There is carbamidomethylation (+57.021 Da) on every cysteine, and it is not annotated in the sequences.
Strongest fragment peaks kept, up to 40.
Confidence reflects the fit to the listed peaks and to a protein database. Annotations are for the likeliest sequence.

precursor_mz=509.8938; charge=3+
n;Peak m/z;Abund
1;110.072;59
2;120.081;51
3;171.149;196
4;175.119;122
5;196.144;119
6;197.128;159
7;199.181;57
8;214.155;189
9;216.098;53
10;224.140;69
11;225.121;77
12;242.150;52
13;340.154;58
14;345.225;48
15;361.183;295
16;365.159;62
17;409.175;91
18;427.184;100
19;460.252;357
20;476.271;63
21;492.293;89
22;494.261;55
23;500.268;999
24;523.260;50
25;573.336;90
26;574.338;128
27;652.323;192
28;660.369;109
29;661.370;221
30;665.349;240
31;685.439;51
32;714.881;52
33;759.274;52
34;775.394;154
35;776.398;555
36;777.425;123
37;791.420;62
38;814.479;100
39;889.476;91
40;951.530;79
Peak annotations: 175.119 y1 +R, 345.225 y3 +IG, 492.293 y4 +F, 652.323 y5 +C, 759.274 b6-H2O, 120.081 imm F
Assignment: ERDCESVCFIGR, probability 0.90
Modified residues: only the fixed ones | Theoretical neutral mass: 1526.6606 Da | Precursor mass error: -0.7 ppm | Cleavages seen: 4 of 11 | Protein match: General transcription factor 3C polypeptide 1 (GTF3C1, Q12789) | Protein positions: 1974-1985 | Organism: Homo sapiens

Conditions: The sample is from Homo sapiens. The study asks how the deubiquitinase JOSD2 promotes non-small cell lung cancer growth, and it identifies LKB1 as a substrate whose kinase activity JOSD2 suppresses. The sample: material: cell lysate affinity pull-down. Proteins were subjected to digestion with trypsin. Note that the data were acquired on Q Exactive Plus with HCD fragmentation.